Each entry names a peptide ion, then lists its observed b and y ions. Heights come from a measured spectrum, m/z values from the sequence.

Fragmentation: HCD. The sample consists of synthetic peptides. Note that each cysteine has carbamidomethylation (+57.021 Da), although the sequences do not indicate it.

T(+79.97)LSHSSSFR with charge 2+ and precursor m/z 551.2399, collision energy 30
[175.119,22] (y_1)
[360.675,100] (y_6++)
[404.191,44] (y_7++)
[460.733,14] (y_8++)
[496.251,23] (y_4)
[583.283,72] (y_5)
[720.342,72] (y_6)
[807.374,31] (y_7)
[920.458,7] (y_8)

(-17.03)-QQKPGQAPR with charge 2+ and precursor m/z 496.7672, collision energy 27
[175.119,2] (y_1)
[240.098,3] (b_2)
[272.172,7] (y_2)
[313.174,5] (y_6++)
[343.209,10] (y_3)
[368.193,6] (b_3)
[377.222,12] (y_7++)
[465.246,4] (b_4)
[471.267,2] (y_4)
[522.267,1] (b_5)
[528.289,8] (y_5)
[625.342,100] (y_6)
[650.326,3] (b_6)
[721.363,3] (b_7)
[753.437,1] (y_7)

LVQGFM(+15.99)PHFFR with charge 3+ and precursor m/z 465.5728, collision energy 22
[175.119,2] (y_1)
[213.160,42] (b_2)
[322.187,3] (y_2)
[341.218,6] (b_3)
[352.187,6] (y_5++)
[425.705,5] (y_6++)
[469.256,5] (y_3)
[499.239,6] (y_7++)
[527.750,58] (y_8++)
[591.779,100] (y_9++)
[641.313,17] (y_10++)
[703.367,20] (y_5)
[850.403,2] (y_6)

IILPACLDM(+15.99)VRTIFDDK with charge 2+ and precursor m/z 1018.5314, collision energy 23
[147.113,5] (y_1)
[227.175,24] (b_2)
[262.140,18] (y_2)
[340.259,10] (b_3)
[377.167,2] (y_3)
[524.235,6] (y_4)
[848.905,100] (y_14++)
[887.965,3] (b_15++)
[894.468,3] (y_7)
[905.447,45] (y_15++)
[945.479,8] (b_16++)
[961.989,3] (y_16++)
[1140.572,7] (y_9)
[1142.595,2] (b_10)
[1255.599,4] (y_10)
[1368.683,3] (y_11)
[1512.828,4] (b_13)
[1528.713,3] (y_12)
[1696.803,18] (y_14)
[1774.923,7] (b_15)

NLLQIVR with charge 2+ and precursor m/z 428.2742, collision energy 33
[175.119,34] (y_1)
[228.134,15] (b_2)
[274.187,7] (y_2)
[341.218,9] (b_3)
[387.271,17] (y_3)
[515.330,52] (y_4)
[628.414,100] (y_5)
[741.498,4] (y_6)

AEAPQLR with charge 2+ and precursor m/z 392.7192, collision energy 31
[175.119,14] (y_1)
[201.087,74] (b_2)
[257.161,49] (y_4++)
[272.124,4] (b_3)
[288.203,8] (y_2)
[292.679,4] (y_5++)
[416.262,21] (y_3)
[513.314,100] (y_4)
[584.352,93] (y_5)
[713.394,13] (y_6)

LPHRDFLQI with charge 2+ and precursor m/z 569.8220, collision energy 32
[132.102,35] (y_1)
[211.144,22] (b_2)
[260.160,27] (y_2)
[310.169,6] (b_5++)
[348.203,6] (b_3)
[373.245,4] (y_3)
[383.703,62] (b_6++)
[440.245,28] (b_7++)
[464.754,48] (y_7++)
[504.275,63] (b_8++)
[513.280,100] (y_8++)
[619.331,14] (b_5)
[766.399,72] (b_6)
[791.441,19] (y_6)
[879.484,85] (b_7)
[928.500,59] (y_7)
[1007.542,19] (b_8)
[1025.553,30] (y_8)

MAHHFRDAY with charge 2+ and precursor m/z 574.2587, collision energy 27
[182.081,3] (y_1)
[203.085,2] (b_2)
[340.144,34] (b_3)
[390.690,4] (b_6++)
[404.690,13] (y_6++)
[448.203,13] (b_7++)
[473.220,100] (y_7++)
[477.203,8] (b_4)
[483.722,18] (b_8++)
[508.738,16] (y_8++)
[524.246,7] (y_4)
[624.271,2] (b_5)
[671.315,36] (y_5)
[808.374,66] (y_6)
[895.399,1] (b_7)
[945.433,11] (y_7)
[966.436,2] (b_8)
[1016.470,4] (y_8)

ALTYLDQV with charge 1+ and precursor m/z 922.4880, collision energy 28
[185.128,22] (b_2)
[246.145,37] (y_2)
[286.176,100] (b_3)
[361.172,31] (y_3)
[449.239,98] (b_4)
[474.256,31] (y_4)
[562.324,47] (b_5)
[637.319,32] (y_5)
[677.350,35] (b_6)